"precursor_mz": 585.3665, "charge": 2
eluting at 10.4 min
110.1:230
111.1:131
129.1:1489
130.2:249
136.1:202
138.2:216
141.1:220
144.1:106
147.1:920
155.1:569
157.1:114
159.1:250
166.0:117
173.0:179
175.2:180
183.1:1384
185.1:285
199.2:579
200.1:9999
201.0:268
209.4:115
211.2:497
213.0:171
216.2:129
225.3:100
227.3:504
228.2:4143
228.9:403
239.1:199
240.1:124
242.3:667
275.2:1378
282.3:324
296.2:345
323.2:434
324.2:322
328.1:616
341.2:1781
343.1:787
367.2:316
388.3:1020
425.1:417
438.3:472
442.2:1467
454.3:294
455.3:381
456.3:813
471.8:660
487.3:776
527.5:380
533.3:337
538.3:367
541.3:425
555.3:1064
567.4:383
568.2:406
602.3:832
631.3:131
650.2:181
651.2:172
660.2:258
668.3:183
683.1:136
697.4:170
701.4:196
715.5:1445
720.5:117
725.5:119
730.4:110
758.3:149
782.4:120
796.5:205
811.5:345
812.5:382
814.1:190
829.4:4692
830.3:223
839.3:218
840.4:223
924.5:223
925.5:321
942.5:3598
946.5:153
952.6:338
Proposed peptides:
1. NLLNLDVIKK (secure, 99%)
Modifications: none
Calculated monoisotopic mass: 1168.7180 Da
Precursor error: +0.4 ppm
Share of listed intensity explained: 64%
Bonds covered: 8 of 9
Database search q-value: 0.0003
Ions assigned: y1-H2O+ 129.1, y1+ 147.1, a2+ 200.1, b2-NH3+ 211.2, b2+ 228.2, y2+ 275.2, b3-H2O+ 323.2, b3+ 341.2, y3+ 388.3, b4-NH3+ 438.3, b4+ 455.3, y8++ 471.8, y4+ 487.3, y5+ 602.3, y6+ 715.5, b7+ 782.4, y7-H2O+ 811.5, y7-NH3+ 812.5, y7+ 829.4, y7+ iso1 830.3, y8-NH3+ 925.5, y8+ 942.5

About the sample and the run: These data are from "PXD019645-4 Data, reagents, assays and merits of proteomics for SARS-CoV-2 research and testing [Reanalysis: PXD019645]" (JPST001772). Protease used: trypsin. Instrument for these spectra: Orbitrap Fusion Lumos. Expect fragment mass errors of up to 0.5 m/z.